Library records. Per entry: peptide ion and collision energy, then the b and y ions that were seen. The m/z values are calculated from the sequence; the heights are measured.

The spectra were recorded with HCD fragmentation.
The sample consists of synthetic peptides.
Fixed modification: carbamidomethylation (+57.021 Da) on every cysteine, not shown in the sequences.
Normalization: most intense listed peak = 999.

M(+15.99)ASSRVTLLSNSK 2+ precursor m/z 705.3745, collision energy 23
BEGIN PEAKS
"147.113","387" [y1+]
"219.080","112" [b2+]
"234.145","477" [y2+]
"348.188","188" [y3+]
"435.220","999" [y4+]
"548.304","174" [y5+]
"632.322","320" [b12++]
"862.445","479" [b8+]
"975.529","712" [b9+]
"1062.561","164" [b10+]
"1176.604","473" [b11+]
"1263.636","209" [b12+]
END PEAKS

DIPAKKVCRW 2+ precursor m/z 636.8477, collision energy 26
BEGIN PEAKS
"205.097","2" [y1+]
"229.118","21" [b2+]
"326.171","12" [b3+]
"361.198","6" [y2+]
"397.208","4" [b4+]
"438.747","30" [y6++]
"474.266","11" [y7++]
"521.229","15" [y3+]
"522.792","999" [y8++]
"534.803","25" [b9++]
"579.334","183" [y9++]
"620.297","42" [y4+]
"653.398","7" [b6+]
"748.392","65" [y5+]
"752.466","4" [b7+]
"876.487","24" [y6+]
"947.524","22" [y7+]
"1044.577","68" [y8+]
END PEAKS

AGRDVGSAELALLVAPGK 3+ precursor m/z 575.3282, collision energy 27
BEGIN PEAKS
"129.066","7" [b2+]
"147.113","91" [y1+]
"204.134","62" [y2+]
"292.692","35" [y6++]
"301.187","999" [y3+]
"322.162","10" [b7++]
"349.234","52" [y7++]
"357.680","59" [b8++]
"372.224","649" [y4+]
"384.753","16" [y8++]
"400.194","14" [b4+]
"422.201","460" [b9++]
"441.295","11" [y9++]
"471.293","766" [y5+]
"478.743","683" [b10++]
"499.262","35" [b5+]
"514.262","882" [b11++]
"541.334","30" [y11++]
"556.284","33" [b6+]
"570.804","479" [b12++]
"584.377","818" [y6+]
"613.361","29" [y13++]
"627.346","160" [b13++]
"643.316","96" [b7+]
"676.880","48" [b14++]
"697.461","653" [y7+]
"712.399","7" [b15++]
"714.353","194" [b8+]
"760.925","21" [b16++]
"768.498","480" [y8+]
"843.396","722" [b9+]
"881.582","140" [y9+]
"956.480","142" [b10+]
"1010.624","28" [y10+]
"1027.517","349" [b11+]
"1140.601","114" [b12+]
"1253.685","16" [b13+]
END PEAKS

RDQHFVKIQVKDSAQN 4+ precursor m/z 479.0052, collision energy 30
BEGIN PEAKS
"133.061","999" [y1+]
"261.119","82" [y2+]
"269.130","268" [b4++]
"272.135","525" [b2+]
"332.156","26" [y3+]
"342.194","5" [b8+++]
"342.664","314" [b5++]
"392.198","167" [b6++]
"400.194","177" [b3+]
"417.903","17" [b10+++]
"456.246","150" [b7++]
"460.602","46" [b11+++]
"498.944","141" [b12+++]
"505.276","12" [y13+++]
"512.788","116" [b8++]
"527.955","122" [b13+++]
"537.253","285" [b4+]
"551.634","303" [b14+++]
"565.812","9" [y10++]
"576.817","109" [b9++]
"586.304","10" [y15+++]
"594.320","102" [b15+++]
"615.346","15" [y11++]
"626.352","166" [b10++]
"684.321","52" [b5+]
"688.880","16" [y12++]
"690.399","54" [b11++]
"747.912","46" [b12++]
"783.390","114" [b6+]
"791.428","16" [b13++]
"826.947","36" [b14++]
"911.485","22" [b7+]
"1024.569","14" [b8+]
END PEAKS

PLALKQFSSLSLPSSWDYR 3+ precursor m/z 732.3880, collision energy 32
BEGIN PEAKS
"175.119","96" [y1+]
"211.144","180" [b2+]
"282.181","150" [b3+]
"338.182","417" [y2+]
"395.265","74" [b4+]
"443.263","19" [b8++]
"453.209","32" [y3+]
"455.706","300" [y7++]
"486.779","34" [b9++]
"523.360","24" [b5+]
"543.321","26" [b10++]
"586.837","53" [b11++]
"639.289","41" [y4+]
"643.379","10" [b12++]
"651.419","23" [b6+]
"726.321","94" [y5+]
"798.487","33" [b7+]
"813.353","171" [y6+]
"910.405","999" [y7+]
"972.551","39" [b9+]
"1023.489","63" [y8+]
"1085.635","25" [b10+]
"1110.521","98" [y9+]
"1172.667","56" [b11+]
"1285.751","23" [b12+]
END PEAKS

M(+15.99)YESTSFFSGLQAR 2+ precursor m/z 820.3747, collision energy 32
BEGIN PEAKS
"175.119","153" [y1+]
"246.156","112" [y2+]
"311.106","734" [b2+]
"374.215","147" [y3+]
"440.149","745" [b3+]
"487.299","65" [y4+]
"527.181","80" [b4+]
"544.320","274" [y5+]
"631.352","520" [y6+]
"778.421","665" [y7+]
"925.489","600" [y8+]
"1012.521","846" [y9+]
"1113.569","503" [y10+]
"1200.601","999" [y11+]
"1329.643","451" [y12+]
"1492.707","58" [y13+]
END PEAKS

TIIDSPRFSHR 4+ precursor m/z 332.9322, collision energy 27
BEGIN PEAKS
"175.119","205" [y1+]
"215.139","41" [b2+]
"312.178","19" [y2+]
"372.197","13" [y9+++]
"400.220","145" [y6++]
"443.736","538" [y7++]
"501.249","999" [y8++]
"546.278","22" [y4+]
"557.791","185" [y9++]
END PEAKS

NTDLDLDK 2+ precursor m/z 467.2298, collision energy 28
BEGIN PEAKS
"147.113","356" [y1+]
"216.098","365" [b2+]
"262.140","290" [y2+]
"331.125","51" [b3+]
"375.224","307" [y3+]
"410.208","68" [y7++]
"490.251","432" [y4+]
"603.335","475" [y5+]
"718.362","999" [y6+]
"819.409","757" [y7+]
END PEAKS

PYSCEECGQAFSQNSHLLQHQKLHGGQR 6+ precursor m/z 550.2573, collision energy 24
BEGIN PEAKS
"175.119","10" [y1+]
"261.123","42" [b2+]
"277.643","12" [y5++]
"334.185","13" [y6++]
"348.155","76" [b3+]
"354.197","18" [y9+++]
"360.199","7" [y3+]
"398.233","11" [y7++]
"417.220","27" [y4+]
"462.262","19" [y8++]
"508.186","178" [b4+]
"517.959","36" [y13+++]
"530.792","59" [y9++]
"546.969","37" [y14+++]
"554.279","38" [y5+]
"584.984","141" [y15+++]
"594.821","25" [y10++]
"627.670","138" [y16+++]
"637.229","294" [b5+]
"656.681","999" [y17+++]
"667.363","31" [y6+]
"705.703","411" [y18+++]
"707.905","43" [y12++]
"729.382","527" [y19+++]
"766.271","301" [b6+]
"772.069","30" [y20+++]
"776.434","21" [y13++]
"791.076","43" [y21+++]
"795.458","19" [y7+]
"819.950","22" [y14++]
"876.972","36" [y15++]
"926.302","75" [b7+]
"983.323","22" [b8+]
"984.517","8" [y17++]
"1111.382","20" [b9+]
END PEAKS

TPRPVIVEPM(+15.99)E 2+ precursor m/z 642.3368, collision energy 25
BEGIN PEAKS
"148.060","12" [y1+]
"199.108","4" [b2+]
"295.096","76" [y2+]
"332.711","2" [b6++]
"355.209","22" [b3+]
"382.245","10" [b7++]
"392.149","999" [y3+]
"446.766","32" [b8++]
"452.262","1" [b4+]
"495.293","39" [b9++]
"521.191","35" [y4+]
"551.330","22" [b5+]
"568.810","30" [b10++]
"591.813","2" [y10++]
"620.260","9" [y5+]
"664.414","81" [b6+]
"733.344","4" [y6+]
"763.482","134" [b7+]
"892.525","734" [b8+]
"929.465","5" [y8+]
"989.578","5" [b9+]
"1085.566","2" [y9+]
"1136.613","6" [b10+]
END PEAKS

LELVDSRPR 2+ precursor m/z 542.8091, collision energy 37
BEGIN PEAKS
"175.119","475" [y1+]
"243.134","497" [b2+]
"258.156","999" [y4++]
"272.172","136" [y2+]
"315.670","228" [y5++]
"365.204","110" [y6++]
"421.746","100" [y7++]
"515.305","168" [y4+]
"630.332","144" [y5+]
"842.484","73" [y7+]
END PEAKS